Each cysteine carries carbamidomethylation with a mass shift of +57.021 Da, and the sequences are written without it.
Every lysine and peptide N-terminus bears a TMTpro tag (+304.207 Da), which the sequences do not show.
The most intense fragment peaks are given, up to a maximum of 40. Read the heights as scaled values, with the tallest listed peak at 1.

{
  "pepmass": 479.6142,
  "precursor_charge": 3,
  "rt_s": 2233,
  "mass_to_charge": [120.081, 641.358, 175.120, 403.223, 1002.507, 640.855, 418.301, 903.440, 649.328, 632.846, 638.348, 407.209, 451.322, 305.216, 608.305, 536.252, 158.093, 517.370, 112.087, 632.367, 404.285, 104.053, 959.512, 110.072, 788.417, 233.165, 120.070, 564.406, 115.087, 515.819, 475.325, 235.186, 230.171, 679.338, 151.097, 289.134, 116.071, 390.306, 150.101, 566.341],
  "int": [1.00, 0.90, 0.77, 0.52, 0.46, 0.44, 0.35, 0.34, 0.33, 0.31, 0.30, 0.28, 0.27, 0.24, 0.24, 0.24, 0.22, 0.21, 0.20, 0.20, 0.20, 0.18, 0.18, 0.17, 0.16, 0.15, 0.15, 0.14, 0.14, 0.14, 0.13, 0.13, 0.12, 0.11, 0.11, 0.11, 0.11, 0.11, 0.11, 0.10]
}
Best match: LVDRLETMR - almost certain, 99%
Molecular formula: C55[13C]7H110N16[15N]2O18S; Theoretical neutral mass: 1435.8142 Da; Precursor error: +4.6 ppm; Explained intensity: 44%; Protein: Rabphilin-3A (Rph3a, P47708); Protein positions: 75-83; Organism: Mus musculus; Neutral mass: 1435.821 Da
Peak assignments: 104.053 -> imm M | 112.087 -> imm R-NH3 | 158.093 -> y(1)-NH3 | 175.120 -> y(1) | 289.134 -> y(2)-NH3 | 305.216 -> whole tag | 390.306 -> a(1) | 403.223 -> y(6)++ | 407.209 -> y(3) | 418.301 -> b(1) | 515.819 -> b(6)++ | 517.370 -> b(2) | 536.252 -> y(4) | 566.341 -> b(7)++ | 788.417 -> y(6)-NH3 | 903.440 -> y(7)-NH3 | 1002.507 -> y(8)-NH3

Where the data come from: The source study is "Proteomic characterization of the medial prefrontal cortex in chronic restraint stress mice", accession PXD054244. Species sampled: Mus musculus. The sample: material: medial prefrontal cortex. Digestion protease: trypsin. Which instrument? Orbitrap Fusion Lumos.